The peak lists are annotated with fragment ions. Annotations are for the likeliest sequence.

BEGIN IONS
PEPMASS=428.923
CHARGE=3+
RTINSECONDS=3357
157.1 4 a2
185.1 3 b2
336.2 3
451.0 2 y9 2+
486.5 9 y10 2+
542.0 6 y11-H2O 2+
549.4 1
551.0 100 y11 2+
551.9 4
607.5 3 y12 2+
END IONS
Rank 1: AIEAAGGKVEVIK (90%)
Calculated mass: 1283.7449 Da
Source protein: Large ribosomal subunit protein uL15 (rplO, Q6MJ31)
Stretches of unproven order: A5-K13

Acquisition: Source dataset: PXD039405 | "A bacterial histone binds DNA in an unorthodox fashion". The sample: organism: Bdellovibrio bacteriovorus; material: cells; extract: sucrose gradient top fraction (soluble cytosolic proteins); method: LTQ Orbitrap Velos, CID, 120 min stepped gradient. Proteolysis was carried out with trypsin. Fragmentation = CID. Fragments were measured at unit resolution, so match them within 0.5 m/z.